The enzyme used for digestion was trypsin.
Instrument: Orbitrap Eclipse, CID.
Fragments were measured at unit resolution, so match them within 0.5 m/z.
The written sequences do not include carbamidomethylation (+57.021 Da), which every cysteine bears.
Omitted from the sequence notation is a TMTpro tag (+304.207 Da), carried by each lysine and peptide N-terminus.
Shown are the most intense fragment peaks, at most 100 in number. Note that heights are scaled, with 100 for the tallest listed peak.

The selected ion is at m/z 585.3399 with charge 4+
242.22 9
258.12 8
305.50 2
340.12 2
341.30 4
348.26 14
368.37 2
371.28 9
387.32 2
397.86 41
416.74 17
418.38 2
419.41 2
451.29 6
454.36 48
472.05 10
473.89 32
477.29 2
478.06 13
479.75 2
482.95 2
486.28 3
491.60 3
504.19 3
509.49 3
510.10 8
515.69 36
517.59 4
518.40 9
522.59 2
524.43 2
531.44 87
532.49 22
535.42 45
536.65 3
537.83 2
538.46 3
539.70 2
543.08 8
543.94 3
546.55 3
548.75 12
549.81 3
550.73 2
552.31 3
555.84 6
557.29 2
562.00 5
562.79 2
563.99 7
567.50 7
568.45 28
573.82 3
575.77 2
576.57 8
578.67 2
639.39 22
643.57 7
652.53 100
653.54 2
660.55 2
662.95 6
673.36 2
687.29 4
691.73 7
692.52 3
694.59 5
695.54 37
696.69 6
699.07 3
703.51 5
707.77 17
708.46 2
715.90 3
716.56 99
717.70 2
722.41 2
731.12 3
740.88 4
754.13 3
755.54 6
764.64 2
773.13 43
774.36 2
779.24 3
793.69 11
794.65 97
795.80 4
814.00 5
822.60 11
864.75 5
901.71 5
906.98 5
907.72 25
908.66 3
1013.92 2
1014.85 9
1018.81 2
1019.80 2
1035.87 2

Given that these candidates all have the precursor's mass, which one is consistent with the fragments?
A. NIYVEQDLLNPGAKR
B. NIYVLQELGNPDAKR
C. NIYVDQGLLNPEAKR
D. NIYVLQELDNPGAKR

Choice D (NIYVLQELDNPGAKR). Matching the b and y ions to the spectrum gives 13 for A, 16 for B, 13 for C and 18 for D.

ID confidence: firm, 99%
Assigned peaks: y6(2+) (473.89), y10(3+) (478.06), b6(2+) (518.40), y7(2+) (531.44), b8(2+) (639.39), y9(2+) (652.53), b3 (695.54), b3 M+1 (696.69), y10-H2O(2+) (707.77), y10(2+) (716.56), y11(2+) (773.13), b11-H2O(2+) (793.69), b4 (794.65), b4 M+1 (795.80), y12(2+) (822.60), b5 (907.72), b5 M+1 (908.66)